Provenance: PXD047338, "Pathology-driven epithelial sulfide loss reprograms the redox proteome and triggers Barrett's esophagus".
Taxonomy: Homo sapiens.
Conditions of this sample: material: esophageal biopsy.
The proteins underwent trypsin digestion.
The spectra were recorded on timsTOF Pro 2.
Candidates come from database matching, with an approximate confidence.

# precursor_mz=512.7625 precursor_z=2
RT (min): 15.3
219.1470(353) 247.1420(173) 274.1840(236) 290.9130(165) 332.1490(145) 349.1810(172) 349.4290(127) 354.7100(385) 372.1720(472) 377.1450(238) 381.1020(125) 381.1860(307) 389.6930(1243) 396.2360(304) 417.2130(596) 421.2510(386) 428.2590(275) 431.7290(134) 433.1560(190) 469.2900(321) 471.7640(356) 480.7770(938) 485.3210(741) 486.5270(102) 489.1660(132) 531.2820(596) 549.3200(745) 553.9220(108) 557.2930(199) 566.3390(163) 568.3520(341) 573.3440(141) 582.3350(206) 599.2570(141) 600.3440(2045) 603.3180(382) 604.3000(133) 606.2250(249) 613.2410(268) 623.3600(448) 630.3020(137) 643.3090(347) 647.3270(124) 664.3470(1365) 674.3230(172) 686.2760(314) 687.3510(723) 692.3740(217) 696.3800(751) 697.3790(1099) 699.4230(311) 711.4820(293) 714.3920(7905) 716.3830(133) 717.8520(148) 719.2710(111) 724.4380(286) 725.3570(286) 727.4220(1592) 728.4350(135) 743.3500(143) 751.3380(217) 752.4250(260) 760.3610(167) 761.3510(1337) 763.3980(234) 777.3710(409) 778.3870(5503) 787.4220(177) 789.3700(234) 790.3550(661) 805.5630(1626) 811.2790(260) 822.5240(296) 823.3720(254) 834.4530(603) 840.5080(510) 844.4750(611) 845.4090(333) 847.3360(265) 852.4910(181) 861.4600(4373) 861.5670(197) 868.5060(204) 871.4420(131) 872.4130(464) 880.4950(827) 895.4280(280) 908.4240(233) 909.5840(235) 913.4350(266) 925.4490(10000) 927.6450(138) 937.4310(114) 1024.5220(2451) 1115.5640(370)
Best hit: VFNDM[Oxidation]KVR
Assignment confidence: very high, 99%
Modifications: oxidation on M5
Elemental formula: C44H73N13O13S
Calculated mass: 1023.5172 Da
Explained intensity: 41%
Bond coverage: 5 of 7
Neutral mass: 1023.510 Da
Order taken from the database: M5-K6, V7-R8
Peak labels: [(925.4490, "y7"), (778.3870, "y6"), (1024.5220, "prec"), (600.3440, "y5-CH4SO"), (664.3470, "y5"), (761.3510, "y6-NH3"), (389.6930, "y6++"), (549.3200, "y4"), (219.1470, "a2"), (381.1860, "y6-NH3++"), (606.2250, "b5-NH3"), (377.1450, "internal-FND"), (274.1840, "y2"), (908.4240, "y7-NH3"), (751.3380, "b6"), (247.1420, "b2"), (760.3610, "y6-H2O"), (647.3270, "y5-NH3")]